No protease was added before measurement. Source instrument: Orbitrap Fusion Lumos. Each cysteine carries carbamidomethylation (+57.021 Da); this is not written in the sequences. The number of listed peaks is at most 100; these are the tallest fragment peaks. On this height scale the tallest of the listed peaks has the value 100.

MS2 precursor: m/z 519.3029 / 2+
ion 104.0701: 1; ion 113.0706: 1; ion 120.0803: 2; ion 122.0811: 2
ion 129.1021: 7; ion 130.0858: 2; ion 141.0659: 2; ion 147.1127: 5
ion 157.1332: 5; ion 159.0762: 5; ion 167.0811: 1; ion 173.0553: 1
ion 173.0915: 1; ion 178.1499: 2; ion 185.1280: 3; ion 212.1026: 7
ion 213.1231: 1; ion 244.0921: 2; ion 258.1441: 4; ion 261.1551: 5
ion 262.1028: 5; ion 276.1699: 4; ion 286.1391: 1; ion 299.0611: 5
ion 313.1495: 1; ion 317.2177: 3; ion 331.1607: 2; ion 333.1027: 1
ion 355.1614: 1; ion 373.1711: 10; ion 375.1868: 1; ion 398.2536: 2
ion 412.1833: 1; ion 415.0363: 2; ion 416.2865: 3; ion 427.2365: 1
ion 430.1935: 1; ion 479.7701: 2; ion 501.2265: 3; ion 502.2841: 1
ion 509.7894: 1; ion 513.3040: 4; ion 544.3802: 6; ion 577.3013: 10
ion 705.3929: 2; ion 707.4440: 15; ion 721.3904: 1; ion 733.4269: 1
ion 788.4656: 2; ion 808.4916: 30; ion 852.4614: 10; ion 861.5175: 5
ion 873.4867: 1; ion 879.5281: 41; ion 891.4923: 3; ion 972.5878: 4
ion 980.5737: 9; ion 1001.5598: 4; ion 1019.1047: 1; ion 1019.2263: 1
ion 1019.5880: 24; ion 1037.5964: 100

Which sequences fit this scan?
GTATYKVGLK (99%)

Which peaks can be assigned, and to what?
y(1)-H2O 129.1021 | y(1)-NH3 130.0858 | b(2)-H2O 141.0659 | y(1) 147.1127 | b(2) 159.0762 | b(3)-H2O 212.1026 | b(4)-H2O 313.1495 | y(3) 317.2177 | b(4) 331.1607 | y(4) 416.2865 | y(5) 544.3802 | y(6) 707.4440 | b(7) 721.3904 | y(7) 808.4916 | y(8)-H2O 861.5175 | b(9)-H2O 873.4867 | y(8) 879.5281 | b(9) 891.4923 | y(9) 980.5737 | prec 1037.5964